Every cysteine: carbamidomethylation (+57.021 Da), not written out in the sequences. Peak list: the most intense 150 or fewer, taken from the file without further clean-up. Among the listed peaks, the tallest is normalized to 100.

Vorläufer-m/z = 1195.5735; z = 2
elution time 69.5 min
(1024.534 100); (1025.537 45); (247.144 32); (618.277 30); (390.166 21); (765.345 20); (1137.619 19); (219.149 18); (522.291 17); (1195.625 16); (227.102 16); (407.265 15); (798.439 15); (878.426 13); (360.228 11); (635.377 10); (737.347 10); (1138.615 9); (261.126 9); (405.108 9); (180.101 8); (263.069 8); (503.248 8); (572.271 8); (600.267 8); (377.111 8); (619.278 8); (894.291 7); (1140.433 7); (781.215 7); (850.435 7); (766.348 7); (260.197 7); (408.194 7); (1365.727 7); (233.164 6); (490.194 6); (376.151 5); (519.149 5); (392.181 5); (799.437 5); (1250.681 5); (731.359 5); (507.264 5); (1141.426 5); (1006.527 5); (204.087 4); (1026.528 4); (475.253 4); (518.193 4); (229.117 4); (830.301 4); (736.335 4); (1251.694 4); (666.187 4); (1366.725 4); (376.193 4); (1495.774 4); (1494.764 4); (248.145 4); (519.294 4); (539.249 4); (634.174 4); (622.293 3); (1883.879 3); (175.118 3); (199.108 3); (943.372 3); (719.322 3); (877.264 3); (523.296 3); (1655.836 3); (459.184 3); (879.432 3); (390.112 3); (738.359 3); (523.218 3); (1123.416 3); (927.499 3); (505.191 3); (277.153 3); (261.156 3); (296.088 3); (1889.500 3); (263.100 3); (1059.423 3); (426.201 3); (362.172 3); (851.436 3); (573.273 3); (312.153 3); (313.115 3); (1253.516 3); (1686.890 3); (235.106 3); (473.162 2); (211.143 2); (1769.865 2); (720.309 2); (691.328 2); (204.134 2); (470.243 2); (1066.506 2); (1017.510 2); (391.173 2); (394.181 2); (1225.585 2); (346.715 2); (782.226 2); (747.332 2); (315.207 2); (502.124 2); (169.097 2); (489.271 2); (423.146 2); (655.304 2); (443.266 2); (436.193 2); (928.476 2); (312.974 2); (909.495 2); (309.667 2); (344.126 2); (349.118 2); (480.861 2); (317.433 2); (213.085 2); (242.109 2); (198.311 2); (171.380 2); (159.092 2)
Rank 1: VFIM[+15.9949]DNCEDLIPEYLN[+0.9840]FIK (prob. 99%)
PTMs: oxidation on M4 and deamidation on N16 | Elemental formula: C109H164N22O34S2 | Monoisotopic mass: 2389.1222 Da | Precursor error: +4.3 ppm | Intensity explained: 67% | Bond coverage: 15 of 18
Ion assignments:
1024.534 y8
1025.537 y8 isotope
247.144 b2
618.277 PEYLN[+0.9840] internal
390.166 PEY internal
765.345 PEYLN[+0.9840]F internal
1137.619 y9
219.149 a2
522.291 y4
227.102 PE internal
407.265 y3
798.439 y6
360.228 b3
635.377 y5
1138.615 y9 isotope
261.126 IM[+15.9949] internal
405.108 CED internal
263.069 M[+15.9949]D internal
503.248 IPEY internal
377.111 M[+15.9949]DN internal
619.278 PEYLN[+0.9840] internal isotope
1140.433 b9
766.348 PEYLN[+0.9840]F internal isotope
260.197 y2
408.194 FIM[+15.9949] internal
1365.727 y11
490.194 IM[+15.9949]DN internal
376.151 IM[+15.9949]D internal
519.149 DNCE internal
392.181 YLN[+0.9840] internal
799.437 y6 isotope
507.264 b4
1006.527 y8-18
518.193 CEDL internal
229.117 DL internal
736.335 b6
1366.725 y11 isotope
1495.774 y12 isotope
1494.764 y12
248.145 b2 isotope
539.249 YLN[+0.9840]F internal
622.293 b5
1883.879 y15
199.108 PE-28 internal
523.296 y4 isotope
523.218 FIM[+15.9949]D internal
1123.416 b9-17
277.153 YL internal
1253.516 b10
211.143 IP internal
391.173 PEY internal isotope
489.271 LN[+0.9840]FI internal
443.266 b4-64

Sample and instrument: Enzyme: trypsin. Spectra from Orbitrap Fusion Lumos.